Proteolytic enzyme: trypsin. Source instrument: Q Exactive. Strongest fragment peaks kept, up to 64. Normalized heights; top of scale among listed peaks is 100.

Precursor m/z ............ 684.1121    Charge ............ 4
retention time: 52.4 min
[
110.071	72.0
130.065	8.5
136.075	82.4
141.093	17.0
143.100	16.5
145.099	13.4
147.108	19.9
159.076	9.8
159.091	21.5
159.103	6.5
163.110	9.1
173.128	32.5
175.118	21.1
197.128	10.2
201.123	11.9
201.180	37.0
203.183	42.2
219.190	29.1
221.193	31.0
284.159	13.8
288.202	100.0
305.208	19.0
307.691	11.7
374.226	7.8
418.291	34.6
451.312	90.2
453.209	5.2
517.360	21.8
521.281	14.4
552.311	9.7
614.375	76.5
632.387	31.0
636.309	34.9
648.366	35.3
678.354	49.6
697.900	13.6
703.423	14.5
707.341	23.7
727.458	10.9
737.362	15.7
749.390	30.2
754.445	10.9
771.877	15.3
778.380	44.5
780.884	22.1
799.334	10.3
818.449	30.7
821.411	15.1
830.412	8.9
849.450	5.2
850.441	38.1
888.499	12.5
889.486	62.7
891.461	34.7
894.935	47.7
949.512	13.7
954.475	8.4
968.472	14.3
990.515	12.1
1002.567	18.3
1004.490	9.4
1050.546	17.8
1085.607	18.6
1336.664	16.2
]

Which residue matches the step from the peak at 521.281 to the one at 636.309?
Spacing 115.028 -> asparagine (N) with deamidation, residue mass 115.027.

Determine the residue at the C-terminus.
K (lysine).

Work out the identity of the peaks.
| m/z | ion |
|---|---|
| 451.312 | y1 |
| 614.375 | y2 |
| 307.691 | y2++ |
| 727.458 | y3 |
| 521.281 | b2 |
| 636.309 | b3 |
| 707.341 | b4 |
| 778.380 | b5 |
| 891.461 | b6 |
| 1336.664 | b11 |
| 737.362 | b12++ |
| 780.884 | b13++ |
| 830.412 | b14++ |
| 894.935 | b15++ |
| 968.472 | b16++ |
| 771.877 | b13-H2O++ |
| 821.411 | b14-H2O++ |
| 110.071 | immonium H |
| 136.075 | immonium Y |
| 305.208 | intact tag |

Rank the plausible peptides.
(itraq8)-SEN(deam)AALVGSAMHSVEFALYK(itraq8) - 99%